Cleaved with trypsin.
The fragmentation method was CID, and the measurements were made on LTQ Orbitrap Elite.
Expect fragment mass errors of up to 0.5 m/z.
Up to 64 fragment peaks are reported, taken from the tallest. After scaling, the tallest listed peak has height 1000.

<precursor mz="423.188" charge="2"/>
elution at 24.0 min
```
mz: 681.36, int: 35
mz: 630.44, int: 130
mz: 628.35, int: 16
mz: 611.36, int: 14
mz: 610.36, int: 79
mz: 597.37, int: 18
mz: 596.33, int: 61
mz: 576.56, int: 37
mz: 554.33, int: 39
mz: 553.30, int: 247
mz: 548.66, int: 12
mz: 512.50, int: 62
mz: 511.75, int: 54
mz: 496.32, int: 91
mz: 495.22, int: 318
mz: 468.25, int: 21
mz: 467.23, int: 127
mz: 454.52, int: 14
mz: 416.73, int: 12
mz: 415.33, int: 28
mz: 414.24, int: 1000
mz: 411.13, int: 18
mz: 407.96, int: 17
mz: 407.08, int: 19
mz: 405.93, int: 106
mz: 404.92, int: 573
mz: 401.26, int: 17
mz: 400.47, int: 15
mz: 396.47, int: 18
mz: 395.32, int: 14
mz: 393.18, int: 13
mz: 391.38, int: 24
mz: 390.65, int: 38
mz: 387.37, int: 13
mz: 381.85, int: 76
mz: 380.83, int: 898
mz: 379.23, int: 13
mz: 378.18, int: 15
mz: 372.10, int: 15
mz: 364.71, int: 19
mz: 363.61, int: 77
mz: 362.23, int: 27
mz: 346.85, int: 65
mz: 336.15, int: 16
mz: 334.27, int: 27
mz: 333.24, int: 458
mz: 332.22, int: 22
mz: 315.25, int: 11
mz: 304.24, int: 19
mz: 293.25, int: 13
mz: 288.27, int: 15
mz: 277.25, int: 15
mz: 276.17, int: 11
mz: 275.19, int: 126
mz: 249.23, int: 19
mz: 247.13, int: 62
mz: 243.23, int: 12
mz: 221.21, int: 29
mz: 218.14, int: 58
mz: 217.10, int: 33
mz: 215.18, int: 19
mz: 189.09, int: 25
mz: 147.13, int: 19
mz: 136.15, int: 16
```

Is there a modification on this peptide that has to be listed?
None to report.

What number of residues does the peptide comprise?
It contains 7 residues.

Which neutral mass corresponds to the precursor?
844.361 Da, which is the difference m/z − 1.00728 multiplied by 2.

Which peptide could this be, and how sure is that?
EYGYDAK - almost certain

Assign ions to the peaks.
precursor-H2O²⁺ 414.24, y3 333.24, b4-H2O 495.22, y5 553.30, b2-H2O 275.19, b5-H2O 610.36, y2 218.14, y5 M+1 554.33, b6-H2O 681.36, b3-H2O 332.22, b5-H2O M+1 611.36